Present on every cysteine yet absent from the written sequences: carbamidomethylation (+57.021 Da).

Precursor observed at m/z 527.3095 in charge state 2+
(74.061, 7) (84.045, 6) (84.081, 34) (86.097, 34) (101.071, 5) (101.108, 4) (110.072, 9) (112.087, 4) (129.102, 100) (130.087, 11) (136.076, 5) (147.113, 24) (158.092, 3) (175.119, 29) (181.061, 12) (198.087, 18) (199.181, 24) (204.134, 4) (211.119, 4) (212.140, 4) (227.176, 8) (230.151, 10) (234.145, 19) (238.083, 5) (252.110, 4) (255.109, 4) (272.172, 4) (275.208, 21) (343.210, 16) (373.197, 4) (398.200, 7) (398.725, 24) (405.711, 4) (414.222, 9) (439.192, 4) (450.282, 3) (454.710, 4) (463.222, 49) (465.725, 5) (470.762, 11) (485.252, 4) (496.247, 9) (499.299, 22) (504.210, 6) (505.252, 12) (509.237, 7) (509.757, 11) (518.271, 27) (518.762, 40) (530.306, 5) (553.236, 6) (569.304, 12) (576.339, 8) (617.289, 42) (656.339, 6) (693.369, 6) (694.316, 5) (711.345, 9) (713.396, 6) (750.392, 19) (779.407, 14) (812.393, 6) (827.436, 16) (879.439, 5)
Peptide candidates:
1. IINHSVDKK	uncertain
2. ILNHSVDKK	uncertain
These differ only by I and L, which have the same mass.
Measured neutral mass: 1052.604 Da
Assignments for the leading candidate: Imm-K-NH3 = 84.081, Imm-L/I = 86.097, Imm-K = 101.108, Imm-H = 110.072, y1-H2O = 129.102, y1-NH3 = 130.087, y1 = 147.113, a2 = 199.181, b2 = 227.176, y2 = 275.208, y7-NH3 2+ = 405.711, y7 2+ = 414.222, internal-HSVD = 439.192, y8 2+ = 470.762, y5 = 576.339, y6 = 713.396, b7 = 779.407, y7 = 827.436

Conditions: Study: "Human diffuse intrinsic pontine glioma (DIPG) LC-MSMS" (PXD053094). Taxon: Homo sapiens. Sample conditions: material: anti-Flag immunoprecipitate from whole-cell lysate; extract: Flag affinity pull-down, SDS-PAGE gel bands. The digest was prepared with trypsin. Mass spectrometer: Q Exactive HF. Fragmentation method: HCD.